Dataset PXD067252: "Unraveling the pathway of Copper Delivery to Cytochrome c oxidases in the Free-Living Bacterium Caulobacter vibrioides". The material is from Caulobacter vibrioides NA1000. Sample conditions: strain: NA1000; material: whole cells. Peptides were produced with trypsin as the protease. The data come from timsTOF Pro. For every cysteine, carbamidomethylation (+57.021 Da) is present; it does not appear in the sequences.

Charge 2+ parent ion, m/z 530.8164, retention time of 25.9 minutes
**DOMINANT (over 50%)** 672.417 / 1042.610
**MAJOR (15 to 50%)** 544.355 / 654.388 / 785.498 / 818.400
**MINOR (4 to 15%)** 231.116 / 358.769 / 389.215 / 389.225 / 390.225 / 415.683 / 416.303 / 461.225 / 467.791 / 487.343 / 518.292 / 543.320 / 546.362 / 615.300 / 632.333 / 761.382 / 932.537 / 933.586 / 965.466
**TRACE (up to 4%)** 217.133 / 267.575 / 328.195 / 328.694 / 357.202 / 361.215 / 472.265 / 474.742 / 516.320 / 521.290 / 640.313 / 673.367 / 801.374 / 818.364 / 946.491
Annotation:
416.303,y_3 +LKR
487.343,y_4 +A
544.355,y_5 +G
672.417,y_6 +Q
785.498,y_7 +L
389.215,b_3 +QFL
328.195,y_6-NH3++
Top candidate: QFLQGALKR
Certainty: 0.99
Modified residues: none; Mass error: -0.6 ppm; Matched intensity: 34%; Cleavages seen: 5 of 8; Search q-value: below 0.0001; Protein match: Prolyl 4-hydroxylase, alpha subunit (CCNA_02912, A0A0H3CBT9); Location: 80-88